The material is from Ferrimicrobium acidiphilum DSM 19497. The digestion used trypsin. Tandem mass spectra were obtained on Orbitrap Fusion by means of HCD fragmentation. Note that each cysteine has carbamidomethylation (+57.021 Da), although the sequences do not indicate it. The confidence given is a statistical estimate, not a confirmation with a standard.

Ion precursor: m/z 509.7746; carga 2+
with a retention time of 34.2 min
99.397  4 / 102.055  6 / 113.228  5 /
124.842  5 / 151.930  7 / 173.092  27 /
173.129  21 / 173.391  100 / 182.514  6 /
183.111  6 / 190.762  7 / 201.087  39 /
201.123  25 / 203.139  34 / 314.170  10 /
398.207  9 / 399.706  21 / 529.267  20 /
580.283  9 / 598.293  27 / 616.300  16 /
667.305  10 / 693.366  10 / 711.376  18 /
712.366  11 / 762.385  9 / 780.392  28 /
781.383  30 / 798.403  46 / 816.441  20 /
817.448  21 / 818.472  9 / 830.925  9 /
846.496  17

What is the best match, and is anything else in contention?
AELNTSLSLA
Estimated probability: 99%

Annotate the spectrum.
[(102.055, "imm. E"), (173.092, "a2"), (201.087, "b2"), (203.139, "y2"), (314.170, "b3"), (529.267, "b5"), (598.293, "b6-H2O"), (616.300, "b6"), (711.376, "b7-H2O"), (712.366, "b7-NH3"), (798.403, "b8-H2O"), (818.472, "y8")]

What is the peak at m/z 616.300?
The annotation at m/z 616.300 is b6, which stands for the first 6 residues (AELNTS), charge 1+.

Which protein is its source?
Periplasmic oligopeptide-binding protein (oppA, A0A0D8FXN5), residues 106 to 115.

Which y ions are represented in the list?
y2 and y8.

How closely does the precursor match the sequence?
Expected m/z 509.7744; deviation +0.4 ppm.